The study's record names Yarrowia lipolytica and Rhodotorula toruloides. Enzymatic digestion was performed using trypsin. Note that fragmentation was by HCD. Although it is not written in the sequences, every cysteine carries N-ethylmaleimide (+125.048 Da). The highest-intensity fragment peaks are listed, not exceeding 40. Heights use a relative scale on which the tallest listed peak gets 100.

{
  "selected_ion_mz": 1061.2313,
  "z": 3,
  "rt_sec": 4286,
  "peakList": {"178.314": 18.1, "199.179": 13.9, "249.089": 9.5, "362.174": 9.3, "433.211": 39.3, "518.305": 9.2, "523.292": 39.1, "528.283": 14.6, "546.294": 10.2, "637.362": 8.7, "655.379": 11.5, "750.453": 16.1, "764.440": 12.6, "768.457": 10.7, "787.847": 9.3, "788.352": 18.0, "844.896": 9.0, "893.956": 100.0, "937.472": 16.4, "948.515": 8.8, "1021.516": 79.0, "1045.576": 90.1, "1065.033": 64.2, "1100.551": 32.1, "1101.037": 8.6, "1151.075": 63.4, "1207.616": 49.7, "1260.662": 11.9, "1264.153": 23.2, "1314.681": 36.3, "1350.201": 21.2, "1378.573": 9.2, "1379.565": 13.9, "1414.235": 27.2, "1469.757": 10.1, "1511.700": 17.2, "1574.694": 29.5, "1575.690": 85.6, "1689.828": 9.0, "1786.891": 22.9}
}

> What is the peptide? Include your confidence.
LIQGAATLLTASPASPPSSSASQPPSPELHLR
ID confidence: 99%

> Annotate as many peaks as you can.
a2 at 199.179, y9^2+ at 523.292, b7-H2O at 637.362, b7 at 655.379, b8-H2O at 750.453, y6 at 764.440, b8 at 768.457, y17^2+ at 893.956, y18^2+ at 937.472, y8 at 948.515, y20^2+ at 1021.516, y9 at 1045.576, y21^2+ at 1065.033, y22^2+ at 1100.551, y23^2+ at 1151.075, y24^2+ at 1207.616, y11 at 1260.662, y25^2+ at 1264.153, y26^2+ at 1314.681, y27^2+ at 1350.201, y29^2+ at 1414.235, y30-NH3^2+ at 1469.757, y17 at 1786.891
Another precursor seems to contribute: M[Oxidation]TLALPVGAVM[Oxidation]NCADNSGAK, 2+, precursor 1060.49. Ions: b2 at 249.089, b3 at 362.174, b4 at 433.211, b5 at 546.294, y13 at 1378.573, y15 at 1574.694